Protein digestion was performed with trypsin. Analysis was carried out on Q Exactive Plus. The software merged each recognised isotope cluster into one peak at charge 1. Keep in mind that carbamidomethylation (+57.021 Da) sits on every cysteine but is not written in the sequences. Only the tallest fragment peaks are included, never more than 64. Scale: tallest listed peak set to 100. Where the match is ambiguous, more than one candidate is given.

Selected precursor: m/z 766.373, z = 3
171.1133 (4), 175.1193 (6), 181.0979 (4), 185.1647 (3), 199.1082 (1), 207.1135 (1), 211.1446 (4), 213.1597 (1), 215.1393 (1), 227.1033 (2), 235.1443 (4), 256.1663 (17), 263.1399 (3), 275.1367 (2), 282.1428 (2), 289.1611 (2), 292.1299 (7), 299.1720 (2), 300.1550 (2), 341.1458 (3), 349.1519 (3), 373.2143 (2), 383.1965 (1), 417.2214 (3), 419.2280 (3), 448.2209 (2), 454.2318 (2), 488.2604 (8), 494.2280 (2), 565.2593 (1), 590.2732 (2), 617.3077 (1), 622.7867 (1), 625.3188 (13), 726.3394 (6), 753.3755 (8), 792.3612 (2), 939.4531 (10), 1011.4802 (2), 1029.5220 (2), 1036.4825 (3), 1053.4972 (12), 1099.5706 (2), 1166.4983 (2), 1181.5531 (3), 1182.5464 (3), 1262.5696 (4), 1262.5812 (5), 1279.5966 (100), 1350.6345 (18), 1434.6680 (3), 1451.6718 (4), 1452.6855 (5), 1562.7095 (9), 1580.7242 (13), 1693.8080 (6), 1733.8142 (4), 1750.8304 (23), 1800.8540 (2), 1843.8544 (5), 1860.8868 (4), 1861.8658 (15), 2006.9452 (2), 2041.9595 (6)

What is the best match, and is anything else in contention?
GVVYQGLETAPENWQHAQNR, 99%

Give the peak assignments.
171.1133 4 internal GL
175.1193 6 y1
181.0979 4 ?
185.1647 3 ?
199.1082 1 internal PE-CO
207.1135 1 ?
211.1446 4 ?
213.1597 1 ?
215.1393 1 ?
227.1033 2 internal PE
235.1443 4 internal VY-CO
256.1663 17 b3
263.1399 3 internal VY
275.1367 2 ?
282.1428 2 ?
289.1611 2 y2
292.1299 7 internal YQ
299.1720 2 internal QGL
300.1550 2 internal GLE
341.1458 3 internal PEN
349.1519 3 internal YQG
373.2143 2 ?
383.1965 1 ?
417.2214 3 y3
419.2280 3 b4
448.2209 2 internal VYQG
454.2318 2 ?
488.2604 8 y4
494.2280 2 ?
565.2593 1 ?
590.2732 2 ?
617.3077 1 ?
622.7867 1 ?
625.3188 13 y5
726.3394 6 y12++
753.3755 8 y6
792.3612 2 ?
939.4531 10 y7
1011.4802 2 ?
1029.5220 2 ?
1036.4825 3 y8-NH3
1053.4972 12 y8
1099.5706 2 ?
1166.4983 2 ?
1181.5531 3 ?
1182.5464 3 y9
1262.5696 4 y10-NH3
1262.5812 5 ?
1279.5966 100 y10
1350.6345 18 y11
1434.6680 3 y12-NH3
1451.6718 4 y12
1452.6855 5 y12 M+1
1562.7095 9 y13-H2O
1580.7242 13 y13
1693.8080 6 y14
1733.8142 4 y15-NH3
1750.8304 23 y15
1800.8540 2 ?
1843.8544 5 ?
1860.8868 4 y16-H2O
1861.8658 15 y16-NH3
2006.9452 2 ?
2041.9595 6 y17

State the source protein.
Xylose operon regulatory protein (WP5S18C02_01480, A0A6S5JL68), residues 154 to 173; number of other genes with the same peptide: 7.

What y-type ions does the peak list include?
y1, y2, y3, y4, y5, y6, y7, y8, y9, y10, y11, y12, y13, y14, y15 and y17.

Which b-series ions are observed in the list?
b3 and b4.

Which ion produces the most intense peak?
That peak, m/z 1279.5966, is y10: the last 10 residues (PENWQHAQNR), charge 1+.